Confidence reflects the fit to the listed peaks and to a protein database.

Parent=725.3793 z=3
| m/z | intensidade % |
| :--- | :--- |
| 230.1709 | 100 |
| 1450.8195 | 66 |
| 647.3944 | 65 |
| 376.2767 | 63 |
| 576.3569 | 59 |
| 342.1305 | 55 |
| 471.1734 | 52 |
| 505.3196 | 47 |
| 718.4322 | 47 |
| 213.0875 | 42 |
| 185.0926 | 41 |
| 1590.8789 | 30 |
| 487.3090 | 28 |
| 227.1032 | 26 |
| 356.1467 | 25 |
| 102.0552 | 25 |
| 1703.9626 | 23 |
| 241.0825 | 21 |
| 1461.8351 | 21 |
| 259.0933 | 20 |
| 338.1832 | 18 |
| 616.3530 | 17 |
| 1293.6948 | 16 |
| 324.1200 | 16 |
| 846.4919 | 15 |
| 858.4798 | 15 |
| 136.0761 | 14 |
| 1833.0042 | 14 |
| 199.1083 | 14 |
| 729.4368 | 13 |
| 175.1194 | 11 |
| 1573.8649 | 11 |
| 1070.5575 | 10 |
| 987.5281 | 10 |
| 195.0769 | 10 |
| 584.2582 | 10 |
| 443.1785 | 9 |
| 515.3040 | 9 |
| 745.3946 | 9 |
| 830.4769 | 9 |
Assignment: DPEEIEK[TMT6plex]EEQAAAEK[TMT6plex] (prob. 99%)
Theoretical neutral mass: 2173.1156 Da
Intensity explained: 85%
Cleavages seen: 12 of 14
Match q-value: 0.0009
Measured neutral mass: 2173.116 Da
Residues the ladder does not order: D1-P2
Fragment matches:
* 102.0552 = imm E
* 185.0926 = a2
* 195.0769 = b2-H2O
* 199.1083 = int PE-CO
* 213.0875 = b2
* 227.1032 = int PE
* 230.1709 = intact tag
* 241.0825 = int EE-H2O
* 259.0933 = int EE
* 324.1200 = b3-H2O
* 342.1305 = b3
* 356.1467 = int PEE
* 376.2767 = y1
* 443.1785 = a4
* 471.1734 = b4
* 487.3090 = y2-H2O
* 505.3196 = y2
* 576.3569 = y3
* 584.2582 = b5
* 616.3530 = int EK[TMT6plex]E
* 647.3944 = y4
* 718.4322 = y5
* 729.4368 = int EIEK[TMT6plex]
* 745.3946 = int EK[TMT6plex]EE
* 846.4919 = y6
* 1070.5575 = b7
* 1461.8351 = y9
* 1573.8649 = y10-NH3
* 1590.8789 = y10
* 1703.9626 = y11
* 1833.0042 = y12

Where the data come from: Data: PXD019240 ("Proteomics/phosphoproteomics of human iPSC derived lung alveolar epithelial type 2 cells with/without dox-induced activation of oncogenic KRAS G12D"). Material from Homo sapiens was analysed. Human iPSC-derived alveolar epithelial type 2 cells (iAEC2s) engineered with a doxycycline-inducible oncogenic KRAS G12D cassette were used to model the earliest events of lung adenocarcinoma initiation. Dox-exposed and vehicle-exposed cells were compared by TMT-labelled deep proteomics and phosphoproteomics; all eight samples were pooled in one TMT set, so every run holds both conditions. Conditions of this sample: strain: iPSC line with NKX2-1 GFP and SFTPC tdTomato reporters; material: iPSC-derived alveolar epithelial type 2 cells; genotype: doxycycline-inducible KRAS G12D in AAVS1; extract: whole proteome; tmt mix: doxycycline vs vehicle. The proteins underwent trypsin digestion. Instrument: Q Exactive HF-X. Fragment m/z values are singly charged equivalents where a charge could be assigned, and as recorded otherwise.